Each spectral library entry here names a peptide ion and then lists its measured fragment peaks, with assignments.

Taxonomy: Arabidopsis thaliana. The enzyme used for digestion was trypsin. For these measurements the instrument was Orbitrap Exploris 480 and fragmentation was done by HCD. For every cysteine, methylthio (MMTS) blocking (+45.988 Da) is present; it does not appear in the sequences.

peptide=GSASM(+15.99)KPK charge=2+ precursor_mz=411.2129
127.051 8 b2-H2O
129.102 48 y1-H2O
130.087 6 y1-NH3
131.082 27 int SA-CO
145.061 64 b2
145.068 3
147.113 17 y1
153.066 19
159.077 19 int SA
170.093 7
171.077 3
180.078 3
198.088 44 b3-H2O
212.140 8
226.155 11 y2-H2O
227.287 11
227.304 11
235.075 17 int SM(+15.99)
244.166 50 y2
258.110 3
271.669 5 y5-CH4SO++
276.138 13 int M(+15.99)K
298.182 4
299.172 4
303.668 29 y5++
306.113 5 int ASM(+15.99)
307.187 17 y6-CH4SO++
330.182 12 y6-H2O++
339.187 55 y6++
339.211 4
341.699 8
346.690 3
350.704 8 y7-CH4SO++
354.250 4 y3-H2O
361.203 7
361.697 3
363.171 7 int SM(+15.99)K
364.693 3
370.209 21
372.261 21 y3
373.697 21 y7-H2O++
379.214 23 precursor-CH4SO++
382.703 40 y7++
384.691 4
393.204 9
393.698 5
402.208 25 precursor-H2O++
416.198 5
432.157 3 b5-H2O
434.207 6 int ASM(+15.99)K
455.297 11 y4-CH4SO
503.229 3
519.298 28 y4
524.320 3
542.331 43 y5-CH4SO
580.239 4
588.317 4 y5-H2O
595.359 3
606.328 100 y5
613.368 43 y6-CH4SO
629.326 6
659.355 6 y6-H2O
677.366 76 y6
693.323 4
Reliability: confident, 99%

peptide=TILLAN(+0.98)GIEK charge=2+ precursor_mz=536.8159
120.081 3
129.103 6 y1-H2O
130.065 8
130.087 2 y1-NH3
132.081 3
136.076 4
142.123 2
143.118 3
147.113 5 y1
156.077 2
158.093 2
159.092 4
175.119 21
183.150 2
187.145 100 a2
199.181 9 int IL-CO
213.088 3
215.140 38 b2
227.176 5 int IL
227.302 4
228.135 3
240.135 2
244.094 4 int AN(+0.98)G
258.146 5 y2-H2O
269.141 16
270.125 16
273.120 3
276.156 7 y2
287.151 12
290.147 7
297.135 11
298.120 5
315.146 3
328.224 8 b3
329.183 3
357.177 5 int LAN(+0.98)G
389.241 3 y3
403.232 10
410.219 2
411.202 2
415.182 2 int N(+0.98)GIE
446.262 13 y4
470.263 4
486.219 2
514.263 3
528.268 50
532.274 12
561.289 19 y5
614.316 3 y6-H2O
629.291 8
632.326 33 y6
646.317 42
653.306 3
657.286 5
742.375 5
745.411 23 y7
759.401 50
762.350 2
770.368 3
840.487 2 y8-H2O
858.495 39 y8
881.418 3
945.481 8
976.448 2
Reliability: confident, 99%

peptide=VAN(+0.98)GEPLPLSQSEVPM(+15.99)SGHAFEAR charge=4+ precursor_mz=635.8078
143.118 26 a2
171.113 18 b2
175.120 6 y1
183.150 40 int PL-CO
201.124 6 int LS
211.145 23 int PL
216.098 18 int SQ
217.083 18 int SE
227.296 7
245.096 8 int PM(+15.99)
246.157 19 y2
280.166 8 int PLS-H2O
298.177 11 int PLS
302.099 10 int N(+0.98)GE
303.130 4 int SQS
310.213 5
316.151 6 int SEV
345.141 5 int QSE
373.136 8 int AN(+0.98)GE
373.507 4 y10+++
375.199 4 y3
390.202 7
399.152 7 int N(+0.98)GEP
414.163 6
426.235 5 int PLSQ
432.173 6 int SQSE
444.210 7 a5
472.205 14 b5
479.232 4 y9-CH4SO++
511.230 5 y9++
512.236 10
513.228 5
522.268 8 y4
527.758 32 y10-CH4SO++
540.267 6
550.752 5 y10-H2O++
559.757 100 y10++
569.257 10 b6
577.292 5 y11-CH4SO++
583.272 8
593.305 13 y5
609.291 19 y11++
614.293 10
620.299 11 y17+++
642.310 4 int PLSQSE
654.347 8 a7
664.331 6 b7-H2O
682.342 45 b7
717.329 13 y13++
730.365 7 y6
741.381 5
772.849 6 y14-NH3++
787.385 9 y7
824.875 10 y15++
874.420 20 y8
892.479 6 b9
898.435 7
920.938 6 y17-H2O++
929.944 7 y17++
957.454 4 y9-CH4SO
1021.454 5 y9
1054.509 41 y10-CH4SO
1118.507 63 y10
1217.576 5 y11
Reliability: fairly confident, 95%